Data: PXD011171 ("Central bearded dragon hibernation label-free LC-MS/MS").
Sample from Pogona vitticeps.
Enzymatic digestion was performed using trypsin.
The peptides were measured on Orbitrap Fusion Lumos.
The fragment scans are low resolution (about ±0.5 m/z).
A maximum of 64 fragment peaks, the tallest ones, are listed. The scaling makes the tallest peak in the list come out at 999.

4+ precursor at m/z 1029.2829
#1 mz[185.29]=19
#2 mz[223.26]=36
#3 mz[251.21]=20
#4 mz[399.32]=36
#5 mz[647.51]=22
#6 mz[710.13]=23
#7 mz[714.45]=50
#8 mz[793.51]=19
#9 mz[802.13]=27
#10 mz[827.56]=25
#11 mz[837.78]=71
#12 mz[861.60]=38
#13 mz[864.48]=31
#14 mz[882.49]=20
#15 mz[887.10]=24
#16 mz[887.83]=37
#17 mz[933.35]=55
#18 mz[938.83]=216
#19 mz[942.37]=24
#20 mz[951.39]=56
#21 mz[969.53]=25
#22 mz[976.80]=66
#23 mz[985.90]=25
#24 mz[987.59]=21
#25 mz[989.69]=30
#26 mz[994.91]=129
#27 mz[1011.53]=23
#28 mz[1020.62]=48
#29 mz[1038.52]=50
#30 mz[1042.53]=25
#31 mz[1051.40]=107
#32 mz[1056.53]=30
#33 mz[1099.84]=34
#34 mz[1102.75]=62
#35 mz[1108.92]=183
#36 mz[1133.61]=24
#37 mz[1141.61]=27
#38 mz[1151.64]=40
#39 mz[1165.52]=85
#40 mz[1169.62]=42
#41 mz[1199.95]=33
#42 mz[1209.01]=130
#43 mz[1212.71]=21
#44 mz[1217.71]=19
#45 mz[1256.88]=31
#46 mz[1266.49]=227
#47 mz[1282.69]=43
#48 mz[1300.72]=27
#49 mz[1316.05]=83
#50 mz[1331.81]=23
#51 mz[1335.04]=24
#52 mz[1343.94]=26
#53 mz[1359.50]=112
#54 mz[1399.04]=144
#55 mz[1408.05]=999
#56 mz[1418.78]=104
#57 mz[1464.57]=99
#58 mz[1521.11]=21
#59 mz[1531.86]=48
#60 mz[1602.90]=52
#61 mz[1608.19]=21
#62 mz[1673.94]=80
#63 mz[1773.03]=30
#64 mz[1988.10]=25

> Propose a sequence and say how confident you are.
1) SYTTTTSSASSLLPSVDSLDLSQVAAISNDLKTIRSQEK, 99%

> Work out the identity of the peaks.
647.51 = y5, 861.60 = y7, 989.69 = y8, 1102.75 = y9, 1217.71 = y10, 1331.81 = y11, 1418.78 = y12, 710.13 = y12²⁺, 1531.86 = y13, 1602.90 = y14, 802.13 = y14²⁺, 1673.94 = y15, 1773.03 = y16, 887.10 = y16²⁺, 1988.10 = y18, 994.91 = y18²⁺, 1051.40 = y19²⁺, 1108.92 = y20²⁺, 1165.52 = y21²⁺, 1266.49 = y23²⁺, 1316.05 = y24²⁺, 1359.50 = y25²⁺, 1408.05 = y26²⁺, 938.83 = y26³⁺, 1464.57 = y27²⁺, 1521.11 = y28²⁺, 251.21 = b2, 987.59 = b10, 1300.72 = b13, 1256.88 = b25²⁺, 1399.04 = y26-H2O²⁺, 882.49 = b9-H2O, 1056.53 = b11-H2O, 1169.62 = b12-H2O, 223.26 = a2, 1209.01 = y22²⁺ or b35³⁺

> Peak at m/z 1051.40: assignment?
m/z 1051.40 is labelled y19²⁺, which refers to the last 19 residues (LSQVAAISNDLKTIRSQEK), charge 2+.

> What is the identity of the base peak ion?
m/z 1408.05 corresponds to y26²⁺, i.e. the last 26 residues (PSVDSLDLSQVAAISNDLKTIRSQEK), charge 2+.